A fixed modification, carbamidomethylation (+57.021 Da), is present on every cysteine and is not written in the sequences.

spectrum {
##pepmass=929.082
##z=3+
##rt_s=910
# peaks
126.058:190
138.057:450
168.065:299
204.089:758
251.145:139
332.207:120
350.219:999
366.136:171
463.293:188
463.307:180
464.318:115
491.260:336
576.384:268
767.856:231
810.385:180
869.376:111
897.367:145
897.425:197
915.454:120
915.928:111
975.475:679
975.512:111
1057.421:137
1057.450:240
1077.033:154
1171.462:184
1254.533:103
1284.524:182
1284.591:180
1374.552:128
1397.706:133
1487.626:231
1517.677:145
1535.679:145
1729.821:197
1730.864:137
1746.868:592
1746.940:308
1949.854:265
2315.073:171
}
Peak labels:
138.057,HexNAc fragment
168.065,HexNAc-2H2O
204.089,HexNAc
332.207,b3-H2O
350.219,b3
366.136,HexHexNAc
463.307,b4
491.260,y4
576.384,b5
767.856,y13^2
810.385,y7
975.475,Y1^2
1057.450,y9
1077.033,Y2^2
1171.462,y10
1517.677,y13-NH3
1746.868,Y0
2315.073,Y3
Putative IDs:
* LVHLLNCSGFDQTSR with an N-glycan of about 1038 Da, composition not settled	0.90
Observed mass: 2784.224 Da

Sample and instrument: The sample analysed here came from Penaeus vannamei. Conditions of this sample: material: hemolymph. Peptides were produced with trypsin as the protease. The instrument in this experiment was TripleTOF 5600.